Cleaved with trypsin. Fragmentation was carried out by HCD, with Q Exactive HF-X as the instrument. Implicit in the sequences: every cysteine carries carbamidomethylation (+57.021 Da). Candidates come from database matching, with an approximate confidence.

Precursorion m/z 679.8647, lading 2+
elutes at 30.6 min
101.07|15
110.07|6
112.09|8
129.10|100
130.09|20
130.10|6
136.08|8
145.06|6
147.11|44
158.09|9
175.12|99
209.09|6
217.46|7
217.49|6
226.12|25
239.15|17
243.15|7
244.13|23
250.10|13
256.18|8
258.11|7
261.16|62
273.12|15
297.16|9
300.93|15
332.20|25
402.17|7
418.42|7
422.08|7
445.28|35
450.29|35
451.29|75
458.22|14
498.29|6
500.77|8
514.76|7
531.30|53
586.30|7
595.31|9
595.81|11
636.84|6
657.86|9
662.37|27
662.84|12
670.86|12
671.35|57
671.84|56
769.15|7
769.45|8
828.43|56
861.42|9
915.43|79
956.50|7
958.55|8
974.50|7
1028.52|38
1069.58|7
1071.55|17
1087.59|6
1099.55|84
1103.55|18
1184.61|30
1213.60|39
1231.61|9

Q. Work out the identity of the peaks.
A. 175.12 (y1 +R), 531.30 (y4 +QLD), 861.42 (y7 +TND), 974.50 (y8 +L), 1103.55 (y9 +E), 256.18 (b2 +VR), 828.43 (b7), 956.50 (b8 +Q), 1069.58 (b9 +L), 1184.61 (b10 +D), 158.09 (y1-17), 273.12 (y2-17), 239.15 (b2-17), 670.86 (parent-18^2), 671.35 (parent-17^2), 101.07 (imm(Q)), 112.09 (imm(R-17))

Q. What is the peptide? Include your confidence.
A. VRELTNDQLDR
Confidence in the match: confident
Likely co-fragmented peptide: SGQELREDLANK/2 at m/z 680.36, with 145.06 (b2), 147.11 (y1), 261.16 (y2), 332.20 (y3), 402.17 (b4), 445.28 (y4), 915.43 (b8), 1028.52 (b9), 1087.59 (y9), 1099.55 (b10), 1213.60 (b11)